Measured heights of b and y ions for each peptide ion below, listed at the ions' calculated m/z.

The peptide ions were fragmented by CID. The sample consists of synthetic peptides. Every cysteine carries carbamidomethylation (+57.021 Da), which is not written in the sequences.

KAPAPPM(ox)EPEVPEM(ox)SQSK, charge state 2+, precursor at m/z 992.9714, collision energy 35
297.192 1 b3
362.203 1 y3
368.229 6 b4
449.235 2 y4
465.282 1 b5
562.335 1 b6
582.292 1 b11^2+
596.271 5 y5
695.340 1 b13^2+
709.370 1 b7
712.308 1 y12^2+
725.313 1 y6
760.834 2 y13^2+
768.857 3 b14^2+
809.360 100 y14^2+
812.373 2 b15^2+
822.366 37 y7
838.413 13 b8
844.879 3 y15^2+
876.403 2 b16^2+
893.405 52 y16^2+
921.435 8 y8
935.466 1 b9
1050.477 1 y9
1064.508 7 b10
1147.530 25 y10
1163.577 35 b11
1260.629 1 b12
1276.573 3 y11
1389.672 5 b13
1423.608 1 y12
1520.661 4 y13
1536.707 3 b14
1617.714 23 y14
1623.739 1 b15
1688.751 2 y15
1751.798 1 b16
1785.803 1 y16
1838.830 1 b17

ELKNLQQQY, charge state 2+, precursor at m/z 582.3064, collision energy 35
182.081 27 y1
243.134 10 b2
243.140 10 b4^2+
310.140 42 y2
363.711 1 b6^2+
371.229 14 b3
427.740 30 b7^2+
438.198 90 y3
461.243 21 y7^2+
485.272 7 b4
491.769 100 b8^2+
517.785 5 y8^2+
566.257 53 y4
598.356 30 b5
679.341 10 y5
726.414 62 b6
793.384 67 y6
854.473 45 b7
921.479 34 y7
982.532 14 b8

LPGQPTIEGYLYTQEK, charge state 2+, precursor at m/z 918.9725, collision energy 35
268.166 1 b3
276.155 2 y2
396.224 23 b4
404.214 7 y3
493.277 3 b5
501.251 3 y8^2+
505.262 15 y4
594.325 7 b6
622.314 5 y10^2+
668.325 19 y5
672.838 7 y11^2+
707.409 10 b7
721.364 19 y12^2+
781.409 23 y6
785.393 12 y13^2+
836.451 20 b8
862.430 50 y15^2+
893.473 5 b9
944.472 7 y7
1001.494 37 y8
1056.536 13 b10
1130.536 34 y9
1169.620 13 b11
1243.620 9 y10
1332.683 8 b12
1344.668 9 y11
1433.731 4 b13
1441.721 100 y12
1561.790 4 b14
1569.780 1 y13
1626.801 7 y14
1690.832 5 b15

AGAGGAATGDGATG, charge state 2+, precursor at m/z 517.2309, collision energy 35
177.087 26 y2
200.103 2 b3
248.124 1 y3
257.124 3 b4
305.146 2 y4
314.146 4 b5
385.183 13 b6
420.173 11 y5
456.220 32 b7
477.194 40 y6
557.268 28 b8
578.242 28 y7
614.289 5 b9
649.279 16 y8
720.316 3 y9
729.316 13 b10
777.337 2 y10
786.338 5 b11
834.359 4 y11
857.375 100 b12
905.396 5 y12
958.422 2 b13
962.417 1 y13

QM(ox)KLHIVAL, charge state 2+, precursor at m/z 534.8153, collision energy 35
203.139 17 y2
259.144 6 b4^2+
276.101 3 b2
302.207 9 y3
327.673 1 b5^2+
333.221 1 y6^2+
384.215 3 b6^2+
397.268 2 y7^2+
404.196 10 b3
415.292 7 y4
433.749 38 b7^2+
469.268 100 b8^2+
470.786 3 y8^2+
517.280 47 b4
552.350 8 y5
654.339 3 b5
665.434 2 y6
767.423 8 b6
793.529 8 y7
866.492 5 b7
937.529 3 b8
940.565 3 y8

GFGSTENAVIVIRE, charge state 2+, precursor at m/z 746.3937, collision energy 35
262.119 1 b3
304.162 33 y2
349.151 2 b4
400.255 1 y7^2+
417.246 41 y3
450.198 1 b5
457.277 1 y8^2+
516.314 100 y4
521.798 1 y9^2+
572.322 1 y10^2+
579.241 3 b6
615.838 3 y11^2+
629.398 73 y5
644.349 3 y12^2+
672.867 42 b13^2+
693.284 4 b7
728.466 45 y6
764.321 5 b8
799.504 16 y7
863.389 19 b9
913.547 28 y8
976.473 36 b10
1042.589 17 y9
1075.542 26 b11
1143.637 12 y10
1188.626 34 b12
1230.669 3 y11
1287.690 4 y12
1344.727 1 b13

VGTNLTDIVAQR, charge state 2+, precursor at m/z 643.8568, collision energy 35
258.145 2 b3
303.178 8 y2
351.201 1 y6^2+
372.188 3 b4
374.215 37 y3
401.725 1 y7^2+
458.267 1 y8^2+
473.283 36 y4
485.272 14 b5
515.288 2 y9^2+
565.812 8 y10^2+
586.320 24 b6
586.367 24 y5
594.323 3 y11^2+
701.346 42 b7
701.394 42 y6
802.442 100 y7
814.430 9 b8
913.499 12 b9
915.526 17 y8
984.536 4 b10
1029.569 9 y9
1112.595 4 b11
1130.616 1 y10
1187.638 2 y11

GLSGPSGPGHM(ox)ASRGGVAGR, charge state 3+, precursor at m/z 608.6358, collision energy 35
171.113 1 b2
175.119 1 y1
201.627 1 y4^2+
230.137 1 y5^2+
232.140 1 y2
258.145 3 b3
303.178 1 y3
315.166 2 b4
380.215 4 y8^2+
402.246 1 y4
412.219 1 b5
415.733 7 y9^2+
459.267 2 y5
489.251 9 y10^2+
499.251 3 b6
556.273 6 b7
557.780 10 y11^2+
576.759 9 b13^2+
586.291 4 y12^2+
634.817 77 y13^2+
653.325 1 b8
654.809 3 b14^2+
663.328 56 y14^2+
672.390 1 y7
683.320 1 b15^2+
706.844 22 y15^2+
710.347 1 b9
711.831 1 b16^2+
755.371 100 y16^2+
759.422 1 y8
761.365 1 b17^2+
783.881 47 y17^2+
796.884 3 b18^2+
825.394 4 b19^2+
827.397 84 y18^2+
830.459 1 y9
847.406 3 b10
994.441 1 b11
1065.478 1 b12
1152.510 1 b13
1412.681 1 y15

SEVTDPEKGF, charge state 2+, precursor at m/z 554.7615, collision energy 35
166.086 10 y1
217.082 53 b2
223.108 20 y2
289.153 1 y5^2+
316.150 43 b3
346.666 1 y6^2+
351.203 12 y3
397.190 2 y7^2+
417.198 29 b4
446.724 25 y8^2+
472.222 22 b9^2+
480.245 7 y4
511.245 4 y9^2+
532.225 79 b5
577.298 100 y5
629.278 1 b6
692.325 45 y6
758.320 10 b7
793.373 88 y7
886.415 36 b8
892.441 59 y8
943.437 30 b9

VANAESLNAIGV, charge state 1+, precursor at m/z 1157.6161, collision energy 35
356.193 1 b4
473.272 1 y5
485.235 2 b5
572.267 1 b6
586.356 2 y6
673.388 2 y7
685.352 3 b7
799.394 6 b8
802.430 1 y8
870.432 41 b9
873.468 1 y9
983.516 100 b10
987.511 2 y10
1040.537 17 b11
1058.548 1 y11